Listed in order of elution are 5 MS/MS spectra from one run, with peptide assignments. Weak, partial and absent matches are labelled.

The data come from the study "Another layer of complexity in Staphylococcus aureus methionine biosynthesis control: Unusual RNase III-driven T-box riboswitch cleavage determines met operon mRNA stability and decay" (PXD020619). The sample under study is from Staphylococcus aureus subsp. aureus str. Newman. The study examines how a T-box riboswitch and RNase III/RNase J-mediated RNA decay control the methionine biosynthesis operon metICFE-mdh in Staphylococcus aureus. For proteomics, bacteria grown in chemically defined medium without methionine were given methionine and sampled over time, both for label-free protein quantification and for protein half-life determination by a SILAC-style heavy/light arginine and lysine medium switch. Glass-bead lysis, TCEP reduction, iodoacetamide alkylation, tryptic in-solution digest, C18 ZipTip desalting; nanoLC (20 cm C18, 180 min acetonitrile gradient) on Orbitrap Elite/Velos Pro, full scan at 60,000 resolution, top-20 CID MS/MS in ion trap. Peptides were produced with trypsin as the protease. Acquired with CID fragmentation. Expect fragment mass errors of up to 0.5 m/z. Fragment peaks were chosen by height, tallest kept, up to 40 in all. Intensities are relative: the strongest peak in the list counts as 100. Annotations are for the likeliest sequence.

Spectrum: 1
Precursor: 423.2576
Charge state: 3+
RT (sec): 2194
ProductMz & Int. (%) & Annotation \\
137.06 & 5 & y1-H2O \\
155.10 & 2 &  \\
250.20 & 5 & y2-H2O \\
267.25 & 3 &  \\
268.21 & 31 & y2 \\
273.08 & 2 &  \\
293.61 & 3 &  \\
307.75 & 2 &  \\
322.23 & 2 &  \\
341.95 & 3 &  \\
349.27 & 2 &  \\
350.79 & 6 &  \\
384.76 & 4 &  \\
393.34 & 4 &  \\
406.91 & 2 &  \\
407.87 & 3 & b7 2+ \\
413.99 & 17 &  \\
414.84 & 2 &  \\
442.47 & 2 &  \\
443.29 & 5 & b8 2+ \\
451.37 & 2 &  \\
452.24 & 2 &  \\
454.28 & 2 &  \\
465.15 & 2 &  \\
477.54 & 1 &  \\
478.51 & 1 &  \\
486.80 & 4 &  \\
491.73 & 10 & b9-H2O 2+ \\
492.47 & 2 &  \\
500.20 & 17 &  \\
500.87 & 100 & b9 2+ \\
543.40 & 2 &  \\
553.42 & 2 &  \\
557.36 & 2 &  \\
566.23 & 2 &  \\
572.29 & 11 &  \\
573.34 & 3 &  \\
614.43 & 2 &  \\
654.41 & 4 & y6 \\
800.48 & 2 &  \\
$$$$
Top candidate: DR[+10.0083]K[+8.0142]PVTVADLK[+8.0142] [confident, 99%]
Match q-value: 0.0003 | Protein: Formate--tetrahydrofolate ligase (fhs, A6QHR5) | Precursor neutral mass: 1266.751 Da

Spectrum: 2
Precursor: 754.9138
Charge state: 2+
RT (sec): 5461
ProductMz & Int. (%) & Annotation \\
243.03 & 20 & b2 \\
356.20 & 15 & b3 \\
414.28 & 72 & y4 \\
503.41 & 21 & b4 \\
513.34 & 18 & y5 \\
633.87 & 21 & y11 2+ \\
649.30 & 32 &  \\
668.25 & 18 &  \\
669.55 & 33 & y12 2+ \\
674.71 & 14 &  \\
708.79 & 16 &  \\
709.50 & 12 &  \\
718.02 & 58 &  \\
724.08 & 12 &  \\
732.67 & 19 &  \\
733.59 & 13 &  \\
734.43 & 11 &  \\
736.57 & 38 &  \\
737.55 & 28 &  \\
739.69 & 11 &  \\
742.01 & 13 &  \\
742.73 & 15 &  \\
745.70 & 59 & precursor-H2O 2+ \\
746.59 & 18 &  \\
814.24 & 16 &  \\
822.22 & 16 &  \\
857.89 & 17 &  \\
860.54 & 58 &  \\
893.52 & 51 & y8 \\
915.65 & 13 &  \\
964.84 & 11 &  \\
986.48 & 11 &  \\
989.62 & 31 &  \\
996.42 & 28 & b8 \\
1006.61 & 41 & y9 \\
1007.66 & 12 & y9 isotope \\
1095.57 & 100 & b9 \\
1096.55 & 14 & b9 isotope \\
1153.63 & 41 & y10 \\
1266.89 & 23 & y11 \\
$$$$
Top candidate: [+57.0215]-NALFLHNEVPGIK [fairly confident, 85%]; another sequence or form [doubtful, 15%]
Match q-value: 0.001 | Protein: 5-methyltetrahydrofolate-homocysteine methyltransferase (metH, A0A0H3KAS5) | Precursor neutral mass: 1507.813 Da

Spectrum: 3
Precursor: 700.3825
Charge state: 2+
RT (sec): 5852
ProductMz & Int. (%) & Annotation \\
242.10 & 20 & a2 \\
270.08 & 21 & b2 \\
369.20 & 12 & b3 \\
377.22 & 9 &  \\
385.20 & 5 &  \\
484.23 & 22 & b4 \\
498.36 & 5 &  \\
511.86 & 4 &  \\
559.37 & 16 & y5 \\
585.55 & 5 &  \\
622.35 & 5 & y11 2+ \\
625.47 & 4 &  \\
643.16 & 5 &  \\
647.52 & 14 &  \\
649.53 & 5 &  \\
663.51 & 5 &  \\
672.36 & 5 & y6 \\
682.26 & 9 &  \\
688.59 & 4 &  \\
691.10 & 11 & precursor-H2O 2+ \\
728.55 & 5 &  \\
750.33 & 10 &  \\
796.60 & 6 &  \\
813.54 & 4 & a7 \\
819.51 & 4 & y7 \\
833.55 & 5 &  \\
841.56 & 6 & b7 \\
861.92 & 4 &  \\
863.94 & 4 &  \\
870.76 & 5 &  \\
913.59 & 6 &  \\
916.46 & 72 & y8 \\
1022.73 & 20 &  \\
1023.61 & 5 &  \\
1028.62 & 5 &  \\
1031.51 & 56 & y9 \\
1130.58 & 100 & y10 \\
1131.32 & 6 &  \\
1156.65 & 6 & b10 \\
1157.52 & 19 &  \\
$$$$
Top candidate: [+57.0215]-VIVDPFISNNPK [leaning, 80%]; another sequence or form [doubtful, 20%]
Precursor neutral mass: 1398.750 Da

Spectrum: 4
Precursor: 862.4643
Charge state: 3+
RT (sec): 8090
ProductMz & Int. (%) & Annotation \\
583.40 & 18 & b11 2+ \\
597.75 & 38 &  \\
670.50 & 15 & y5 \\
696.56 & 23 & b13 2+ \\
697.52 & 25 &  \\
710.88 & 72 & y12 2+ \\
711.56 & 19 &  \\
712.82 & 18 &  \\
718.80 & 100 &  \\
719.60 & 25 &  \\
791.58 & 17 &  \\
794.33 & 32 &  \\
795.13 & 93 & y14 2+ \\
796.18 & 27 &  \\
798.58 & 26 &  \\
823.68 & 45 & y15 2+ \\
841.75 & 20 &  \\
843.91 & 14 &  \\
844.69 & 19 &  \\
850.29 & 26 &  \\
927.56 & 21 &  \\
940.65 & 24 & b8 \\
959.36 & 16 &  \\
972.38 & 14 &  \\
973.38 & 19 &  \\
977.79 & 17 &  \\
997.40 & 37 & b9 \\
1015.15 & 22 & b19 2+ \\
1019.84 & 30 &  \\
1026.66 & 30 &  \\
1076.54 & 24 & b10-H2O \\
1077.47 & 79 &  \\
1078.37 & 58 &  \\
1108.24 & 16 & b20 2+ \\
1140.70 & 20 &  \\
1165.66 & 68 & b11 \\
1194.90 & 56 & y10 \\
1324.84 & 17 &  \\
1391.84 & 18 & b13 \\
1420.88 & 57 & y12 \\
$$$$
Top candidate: FLHSLDNLGPAPEPNLTVLWSVR[+10.0083] [fairly confident, 90%]
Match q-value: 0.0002 | Protein: Formate acetyltransferase (pflB, Q99WZ7) | Precursor neutral mass: 2584.371 Da

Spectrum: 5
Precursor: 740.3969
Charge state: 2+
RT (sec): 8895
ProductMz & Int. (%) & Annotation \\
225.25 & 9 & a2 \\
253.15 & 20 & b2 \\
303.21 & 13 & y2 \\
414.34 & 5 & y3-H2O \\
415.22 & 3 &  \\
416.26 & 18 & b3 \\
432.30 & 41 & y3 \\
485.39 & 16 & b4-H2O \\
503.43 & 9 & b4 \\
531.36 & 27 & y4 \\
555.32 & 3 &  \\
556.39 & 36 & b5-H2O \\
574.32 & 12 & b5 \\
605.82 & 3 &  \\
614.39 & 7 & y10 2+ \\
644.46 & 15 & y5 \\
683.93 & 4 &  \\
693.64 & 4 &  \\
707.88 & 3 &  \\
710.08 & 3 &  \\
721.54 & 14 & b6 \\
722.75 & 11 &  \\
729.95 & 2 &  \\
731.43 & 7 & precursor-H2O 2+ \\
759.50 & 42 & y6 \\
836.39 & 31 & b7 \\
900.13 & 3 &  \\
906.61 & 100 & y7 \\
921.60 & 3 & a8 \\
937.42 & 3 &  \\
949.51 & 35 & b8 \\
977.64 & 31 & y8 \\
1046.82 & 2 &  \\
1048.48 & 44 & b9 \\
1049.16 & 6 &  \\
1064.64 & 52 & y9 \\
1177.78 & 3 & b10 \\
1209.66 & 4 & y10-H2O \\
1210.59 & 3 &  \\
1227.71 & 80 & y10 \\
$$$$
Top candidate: [+26.0157]-ILYSAFDLVEQR [fairly confident, 85%]; another sequence or form [doubtful, 15%]
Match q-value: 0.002 | Protein: Small ribosomal subunit protein uS7 (rpsG, A6QEJ8) | Precursor neutral mass: 1478.779 Da